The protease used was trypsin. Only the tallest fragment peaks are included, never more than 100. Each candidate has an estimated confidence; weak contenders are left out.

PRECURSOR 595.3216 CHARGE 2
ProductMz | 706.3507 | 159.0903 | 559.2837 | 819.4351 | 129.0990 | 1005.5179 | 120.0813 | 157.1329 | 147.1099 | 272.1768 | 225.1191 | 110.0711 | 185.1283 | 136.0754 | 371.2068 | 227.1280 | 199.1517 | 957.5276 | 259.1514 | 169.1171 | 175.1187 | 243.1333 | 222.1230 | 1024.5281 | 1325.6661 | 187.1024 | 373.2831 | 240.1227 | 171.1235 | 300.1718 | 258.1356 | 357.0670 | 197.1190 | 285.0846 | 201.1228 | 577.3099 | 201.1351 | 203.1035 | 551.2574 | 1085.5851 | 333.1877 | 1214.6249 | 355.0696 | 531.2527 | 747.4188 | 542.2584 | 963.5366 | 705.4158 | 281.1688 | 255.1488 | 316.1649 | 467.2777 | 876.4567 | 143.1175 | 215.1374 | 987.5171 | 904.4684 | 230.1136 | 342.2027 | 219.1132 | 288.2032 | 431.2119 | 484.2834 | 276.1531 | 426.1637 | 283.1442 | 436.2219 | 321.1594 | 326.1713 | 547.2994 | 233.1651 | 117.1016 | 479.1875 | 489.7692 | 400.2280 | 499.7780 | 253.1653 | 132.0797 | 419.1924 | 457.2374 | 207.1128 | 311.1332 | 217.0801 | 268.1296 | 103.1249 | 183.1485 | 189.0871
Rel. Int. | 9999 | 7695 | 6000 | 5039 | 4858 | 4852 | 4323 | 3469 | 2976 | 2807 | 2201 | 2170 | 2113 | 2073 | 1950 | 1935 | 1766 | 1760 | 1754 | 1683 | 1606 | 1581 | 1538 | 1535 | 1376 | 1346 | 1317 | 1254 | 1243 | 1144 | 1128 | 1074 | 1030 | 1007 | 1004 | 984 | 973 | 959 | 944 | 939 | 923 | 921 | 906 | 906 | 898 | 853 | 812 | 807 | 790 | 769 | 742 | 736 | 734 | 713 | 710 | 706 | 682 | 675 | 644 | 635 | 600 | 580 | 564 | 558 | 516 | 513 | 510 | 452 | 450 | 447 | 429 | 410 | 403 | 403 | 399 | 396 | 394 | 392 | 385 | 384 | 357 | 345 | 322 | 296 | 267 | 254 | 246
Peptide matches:
- ALWIFPEGTR [50%]
- AIWIFPEGTR [50%]
These differ only by I and L, which have the same mass.
Precursor neutral mass: 1188.629 Da
Peak labels under the best match: 175.1187 (y1) | 333.1877 (y3) | 559.2837 (y5) | 706.3507 (y6) | 819.4351 (y7) | 1005.5179 (y8) | 185.1283 (b2) | 371.2068 (b3) | 316.1649 (y3-NH3) | 542.2584 (y5-NH3) | 157.1329 (a2) | 272.1768 (internal LW-CO) | 300.1718 (internal LW) | 120.0813 (Imm-F) | 159.0903 (Imm-W)